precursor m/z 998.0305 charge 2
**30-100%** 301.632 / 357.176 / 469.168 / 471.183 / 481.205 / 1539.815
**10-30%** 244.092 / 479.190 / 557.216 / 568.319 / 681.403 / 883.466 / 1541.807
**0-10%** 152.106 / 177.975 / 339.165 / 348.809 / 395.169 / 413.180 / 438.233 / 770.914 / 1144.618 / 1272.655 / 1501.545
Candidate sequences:
1. QDIVPGIEFISDLPAAPGR - 90%
Elemental formula: C90H143N23O28 | Calculated mass: 1994.0473 Da | Explained intensity: 48% | Backbone bonds with an ion: 7 of 18 | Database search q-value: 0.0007 | From protein: Golgi integral membrane protein 4 isoform X1 (LOC108696552, A0A1L8FM38) | Organism: Xenopus laevis
Explained peaks:
568.319 → y6
681.403 → y7
883.466 → y9
1272.655 → y12
1539.815 → y15
244.092 → b2
357.176 → b3
339.165 → b3-H2O
438.233 → b4-H2O

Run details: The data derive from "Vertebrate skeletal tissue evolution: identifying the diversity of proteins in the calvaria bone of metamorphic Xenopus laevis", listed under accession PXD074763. Sample species: Xenopus laevis. Stage NF60 calvaria cleaned with collagenase/trypsin and dried, chondroitinase-treated, then extracted sequentially with 4 M guanidine (E1) and 0.5 M EDTA (E2). SP3 cleanup and trypsin digestion, reversed-phase nanoLC on UltiMate 3000 with Q Exactive HF-X, HCD. The sample: material: calvaria bone (frontoparietal); time: stage NF60 (metamorphic tadpole). The proteins underwent trypsin digestion. Acquired on Q Exactive HF-X. Note that fragments of known charge are reported as if singly charged.